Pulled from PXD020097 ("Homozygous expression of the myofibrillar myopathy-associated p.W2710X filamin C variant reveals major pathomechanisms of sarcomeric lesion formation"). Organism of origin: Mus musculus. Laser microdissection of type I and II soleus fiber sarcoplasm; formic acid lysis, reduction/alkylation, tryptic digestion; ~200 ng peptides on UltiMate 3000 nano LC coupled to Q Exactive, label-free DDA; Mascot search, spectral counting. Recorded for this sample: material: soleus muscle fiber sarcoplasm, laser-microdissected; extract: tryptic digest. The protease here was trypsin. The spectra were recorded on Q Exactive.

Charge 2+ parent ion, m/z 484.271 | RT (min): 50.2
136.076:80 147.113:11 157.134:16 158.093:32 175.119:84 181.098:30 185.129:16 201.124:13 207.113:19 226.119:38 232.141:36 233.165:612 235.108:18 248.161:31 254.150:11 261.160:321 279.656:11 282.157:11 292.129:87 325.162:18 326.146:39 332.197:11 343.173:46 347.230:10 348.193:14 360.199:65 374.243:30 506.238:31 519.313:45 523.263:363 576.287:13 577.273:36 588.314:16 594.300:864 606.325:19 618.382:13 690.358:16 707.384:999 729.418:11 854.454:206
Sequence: LFIAYQGR
Match confidence: 99%
Modifications: none
Calculated mass: 966.5287 Da
Explained intensity: 92%
Cleavages seen: 7 of 7
From protein: Titin (Ttn, A2ASS6)
Organism: Mus musculus
Neutral mass: 966.527 Da
Fragment assignments: 136.076 immonium Y | 157.134 internal IA-28 | 158.093 y1-17 | 175.119 y1 | 185.129 internal IA | 207.113 internal AY-28 | 232.141 y2 | 233.165 a2 | 235.108 internal AY | 261.160 b2 | 292.129 internal YQ | 332.197 internal FIA | 343.173 y3-17 | 348.193 internal IAY | 360.199 y3 | 374.243 b3 | 506.238 y4-17 | 523.263 y4 | 577.273 y5-17 | 594.300 y5 | 690.358 y6-17 | 707.384 y6 | 854.454 y7